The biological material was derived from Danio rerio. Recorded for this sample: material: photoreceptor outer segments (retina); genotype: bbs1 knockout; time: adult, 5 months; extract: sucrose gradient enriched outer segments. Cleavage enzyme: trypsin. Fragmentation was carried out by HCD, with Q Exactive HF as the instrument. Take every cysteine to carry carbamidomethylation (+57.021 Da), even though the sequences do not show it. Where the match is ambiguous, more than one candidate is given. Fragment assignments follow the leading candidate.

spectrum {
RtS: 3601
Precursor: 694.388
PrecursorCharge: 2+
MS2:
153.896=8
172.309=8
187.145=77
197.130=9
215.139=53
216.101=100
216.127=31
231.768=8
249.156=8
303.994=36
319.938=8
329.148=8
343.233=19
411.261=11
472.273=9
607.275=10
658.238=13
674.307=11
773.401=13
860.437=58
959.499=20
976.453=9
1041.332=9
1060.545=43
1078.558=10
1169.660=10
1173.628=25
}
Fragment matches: 343.23 y3 +PVK; 472.27 y4 +E; 773.40 y7 +SVD; 860.44 y8 +S; 959.50 y9 +V; 1060.55 y10 +T; 1173.63 y11 +I; 215.14 b2 +TI; 197.13 b2-H2O; 411.26 b4-H2O; 187.15 a2
Hits:
1. TIITVSSVDEPVK (99%)
Mods: none
Matched intensity: 54%
Bond coverage: 7 of 12
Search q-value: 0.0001
Protein: SH3 and multiple ankyrin repeat domains protein 2 isoform X1 (shank2b, A0A8M9P6G4)
Species: Danio rerio
Observed mass: 1386.761 Da